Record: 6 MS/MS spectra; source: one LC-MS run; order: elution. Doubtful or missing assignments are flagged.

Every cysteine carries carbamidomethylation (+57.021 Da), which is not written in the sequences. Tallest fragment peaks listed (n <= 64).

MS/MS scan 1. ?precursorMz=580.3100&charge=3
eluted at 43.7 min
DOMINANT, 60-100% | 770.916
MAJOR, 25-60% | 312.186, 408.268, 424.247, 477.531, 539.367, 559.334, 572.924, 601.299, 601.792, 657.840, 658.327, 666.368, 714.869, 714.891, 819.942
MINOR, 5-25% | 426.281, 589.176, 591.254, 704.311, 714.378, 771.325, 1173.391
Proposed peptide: TPIIIGGGHNNAYGNIK (0.90)
Peak assignments:
601.299 y12++
657.840 y13++
714.378 y14++
770.916 y15++
312.186 b3

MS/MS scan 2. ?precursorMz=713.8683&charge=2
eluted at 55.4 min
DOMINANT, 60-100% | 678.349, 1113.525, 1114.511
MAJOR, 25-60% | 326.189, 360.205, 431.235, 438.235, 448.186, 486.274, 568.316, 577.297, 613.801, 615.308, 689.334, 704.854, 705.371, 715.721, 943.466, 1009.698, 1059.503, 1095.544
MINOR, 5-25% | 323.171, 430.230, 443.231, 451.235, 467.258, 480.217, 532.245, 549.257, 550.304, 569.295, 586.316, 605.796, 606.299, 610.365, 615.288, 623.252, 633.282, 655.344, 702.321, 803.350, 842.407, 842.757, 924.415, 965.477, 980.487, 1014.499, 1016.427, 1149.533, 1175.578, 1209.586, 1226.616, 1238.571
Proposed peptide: TVLGNTYTFPDAK (0.99)
Peak assignments:
430.230 y4
577.297 y5
678.349 y6
1113.525 y10
1226.616 y11
613.801 y11++
586.316 b6
1209.586 b11
467.258 b5-H2O
568.316 b6-H2O
569.295 b6-NH3
980.487 b9-NH3
704.854 prec-H2O++

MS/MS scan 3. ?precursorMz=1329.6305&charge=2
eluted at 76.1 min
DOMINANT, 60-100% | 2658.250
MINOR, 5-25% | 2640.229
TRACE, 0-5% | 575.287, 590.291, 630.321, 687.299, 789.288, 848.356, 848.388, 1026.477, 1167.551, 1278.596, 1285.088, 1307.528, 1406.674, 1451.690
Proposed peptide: LNNFTIDGSVFNNGFGLGSESQAGGR (0.60); other (0.40)
Peak assignments:
575.287 y6
848.388 y9
590.291 b5
687.299 y7-NH3
1026.477 y21-NH3++
2658.250 prec

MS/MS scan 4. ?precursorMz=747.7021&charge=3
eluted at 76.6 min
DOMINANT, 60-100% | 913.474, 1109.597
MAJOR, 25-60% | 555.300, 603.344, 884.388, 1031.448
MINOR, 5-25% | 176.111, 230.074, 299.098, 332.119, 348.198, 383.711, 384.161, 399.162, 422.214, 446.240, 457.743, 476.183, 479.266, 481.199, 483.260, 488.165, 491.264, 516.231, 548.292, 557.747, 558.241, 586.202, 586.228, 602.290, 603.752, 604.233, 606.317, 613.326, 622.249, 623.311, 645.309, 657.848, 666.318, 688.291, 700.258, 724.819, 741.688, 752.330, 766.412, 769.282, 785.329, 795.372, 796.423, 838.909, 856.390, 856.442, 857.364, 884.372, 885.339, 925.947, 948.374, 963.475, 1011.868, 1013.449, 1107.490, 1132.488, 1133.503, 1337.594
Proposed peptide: LAYYGSDNFTPVFYLNGATK (0.90)
Peak assignments:
603.344 y6
766.412 y7
383.711 y7++
913.474 y8
1109.597 y10
555.300 y10++
348.198 b3
884.372 b8
1031.448 b9
1132.488 b10
752.330 b7-H2O
1013.449 b9-H2O
741.688 prec-H2O+++
230.074 internal DN

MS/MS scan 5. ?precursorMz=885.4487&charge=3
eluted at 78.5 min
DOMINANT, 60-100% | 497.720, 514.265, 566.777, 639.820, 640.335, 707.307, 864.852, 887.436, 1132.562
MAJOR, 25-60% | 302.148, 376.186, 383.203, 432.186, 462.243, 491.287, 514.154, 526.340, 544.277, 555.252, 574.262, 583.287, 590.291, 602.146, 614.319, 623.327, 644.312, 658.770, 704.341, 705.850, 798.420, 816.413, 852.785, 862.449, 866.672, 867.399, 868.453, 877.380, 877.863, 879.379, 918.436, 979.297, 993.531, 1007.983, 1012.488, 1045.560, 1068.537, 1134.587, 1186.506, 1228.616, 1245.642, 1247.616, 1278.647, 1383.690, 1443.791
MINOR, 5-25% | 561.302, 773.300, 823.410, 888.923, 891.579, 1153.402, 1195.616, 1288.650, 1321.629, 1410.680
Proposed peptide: QQGYLNYLQGIMLSQTNINQAEK (0.90)
Peak assignments:
816.413 y7
1132.562 y10
566.777 y10++
1245.642 y11
623.327 y11++
590.291 b5
704.341 b6
867.399 b7
1278.647 b11
798.420 y7-H2O
514.265 y9-H2O++
1228.616 y11-NH3
614.319 y11-H2O++

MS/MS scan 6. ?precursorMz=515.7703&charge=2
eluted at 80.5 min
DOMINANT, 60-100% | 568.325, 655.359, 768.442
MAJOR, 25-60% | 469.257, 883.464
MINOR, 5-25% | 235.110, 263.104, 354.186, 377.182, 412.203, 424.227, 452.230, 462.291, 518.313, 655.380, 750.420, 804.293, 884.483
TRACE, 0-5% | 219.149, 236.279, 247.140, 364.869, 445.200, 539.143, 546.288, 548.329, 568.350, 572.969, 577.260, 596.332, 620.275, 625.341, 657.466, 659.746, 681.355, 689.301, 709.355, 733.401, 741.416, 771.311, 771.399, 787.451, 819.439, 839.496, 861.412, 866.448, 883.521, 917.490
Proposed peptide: FDLSVFFR (0.99)
Peak assignments:
469.257 y3
568.325 y4
655.359 y5
768.442 y6
883.464 y7
263.104 b2
709.355 b6
452.230 y3-NH3
866.448 y7-NH3
235.110 a2

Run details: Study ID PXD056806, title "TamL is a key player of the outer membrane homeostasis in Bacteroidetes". The sample was prepared from Flavobacterium johnsoniae. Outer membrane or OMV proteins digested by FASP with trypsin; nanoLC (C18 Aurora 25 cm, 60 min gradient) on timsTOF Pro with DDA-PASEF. The digestion used trypsin. Analysis was carried out on timsTOF Pro.